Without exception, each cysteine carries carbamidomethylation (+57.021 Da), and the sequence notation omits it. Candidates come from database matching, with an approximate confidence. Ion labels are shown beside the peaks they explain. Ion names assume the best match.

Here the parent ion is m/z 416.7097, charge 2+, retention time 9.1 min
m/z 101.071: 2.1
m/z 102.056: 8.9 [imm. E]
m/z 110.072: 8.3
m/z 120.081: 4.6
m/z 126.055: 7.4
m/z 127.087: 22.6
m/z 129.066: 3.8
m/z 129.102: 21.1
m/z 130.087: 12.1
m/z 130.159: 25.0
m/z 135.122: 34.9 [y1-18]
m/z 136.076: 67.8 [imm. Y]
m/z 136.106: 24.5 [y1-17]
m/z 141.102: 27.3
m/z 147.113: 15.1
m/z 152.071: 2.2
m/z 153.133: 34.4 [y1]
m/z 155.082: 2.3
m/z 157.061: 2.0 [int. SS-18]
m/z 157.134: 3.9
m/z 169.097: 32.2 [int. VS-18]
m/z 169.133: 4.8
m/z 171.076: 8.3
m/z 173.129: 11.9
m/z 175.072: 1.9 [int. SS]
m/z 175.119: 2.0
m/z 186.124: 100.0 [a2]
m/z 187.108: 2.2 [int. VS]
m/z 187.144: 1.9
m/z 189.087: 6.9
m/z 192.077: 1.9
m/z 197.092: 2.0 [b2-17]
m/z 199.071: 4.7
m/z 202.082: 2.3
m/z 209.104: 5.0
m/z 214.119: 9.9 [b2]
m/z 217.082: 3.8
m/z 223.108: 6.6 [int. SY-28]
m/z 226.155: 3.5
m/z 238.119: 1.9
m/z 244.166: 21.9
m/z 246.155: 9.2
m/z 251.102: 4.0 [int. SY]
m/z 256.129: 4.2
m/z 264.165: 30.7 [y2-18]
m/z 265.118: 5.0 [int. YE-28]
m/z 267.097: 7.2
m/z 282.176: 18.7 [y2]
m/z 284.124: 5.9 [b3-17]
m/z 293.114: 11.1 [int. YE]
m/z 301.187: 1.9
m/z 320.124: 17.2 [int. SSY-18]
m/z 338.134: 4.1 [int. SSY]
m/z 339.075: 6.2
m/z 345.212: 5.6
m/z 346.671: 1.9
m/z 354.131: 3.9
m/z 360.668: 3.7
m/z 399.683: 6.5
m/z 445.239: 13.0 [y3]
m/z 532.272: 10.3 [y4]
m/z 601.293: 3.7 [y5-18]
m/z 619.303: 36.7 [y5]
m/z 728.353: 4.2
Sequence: NVSSYEK(+6)
Estimated probability: 99%
Close rivals: none close
Molecular formula: C29[13C]6H55N9O14
Monoisotopic mass: 831.4070 Da
Bonds covered: 5 of 6
Taxon: Mus musculus
Precursor neutral mass: 831.405 Da
Order taken from the database: N1-V2

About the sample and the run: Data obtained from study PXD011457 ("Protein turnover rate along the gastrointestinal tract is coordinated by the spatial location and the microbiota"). The sample was taken from Mus musculus. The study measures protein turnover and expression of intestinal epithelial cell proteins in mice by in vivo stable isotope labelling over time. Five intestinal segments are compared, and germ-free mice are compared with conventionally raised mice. Sample conditions: treatment: germ-free. Protease for the digest: trypsin. Ion dissociation was performed by HCD.